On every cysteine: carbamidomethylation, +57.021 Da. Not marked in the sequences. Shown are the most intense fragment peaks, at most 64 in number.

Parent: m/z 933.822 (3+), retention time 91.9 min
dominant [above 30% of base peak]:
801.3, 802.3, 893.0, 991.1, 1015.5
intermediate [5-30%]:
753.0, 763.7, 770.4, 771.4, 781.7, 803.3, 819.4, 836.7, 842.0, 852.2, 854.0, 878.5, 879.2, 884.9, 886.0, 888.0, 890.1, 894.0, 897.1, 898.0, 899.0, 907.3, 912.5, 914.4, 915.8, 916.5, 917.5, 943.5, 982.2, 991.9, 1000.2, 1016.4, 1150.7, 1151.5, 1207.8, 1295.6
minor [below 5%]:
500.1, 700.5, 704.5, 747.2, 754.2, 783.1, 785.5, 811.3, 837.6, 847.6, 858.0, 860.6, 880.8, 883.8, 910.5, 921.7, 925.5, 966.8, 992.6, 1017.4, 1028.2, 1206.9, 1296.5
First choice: SSVILGNVGNQLLTM(ox)QITLPADDQQK [probable]
Theoretical neutral mass: 2798.4484 Da
Backbone bonds with an ion: 7 of 25
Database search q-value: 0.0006
Organism: Escherichia coli
Precursor neutral mass: 2798.444 Da
Residues the ladder does not order: S1-L5, G6-V8, G9-L13, T14-Q16, P20-K26
Fragment matches:
753.0 y13^2
770.4 b8
801.3 y7
802.3 y7 iso1
836.7 b16^2
893.0 b17^2
914.4 y8
943.5 b18^2
991.1 b19-H2O^2
1000.2 b19^2
1015.5 y9
1016.4 y9 iso1
1150.7 y21^2
1295.6 b13
1296.5 b13 iso1

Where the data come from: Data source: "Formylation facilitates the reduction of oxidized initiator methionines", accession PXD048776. Organism of origin: Escherichia coli. Sample details: method: C18 nanoLC, Orbitrap Fusion Lumos, positive mode, DDA CID. Digestion of the proteins employed trypsin. Fragmentation | CID. Fragments were measured at unit resolution, so match them within 0.5 m/z.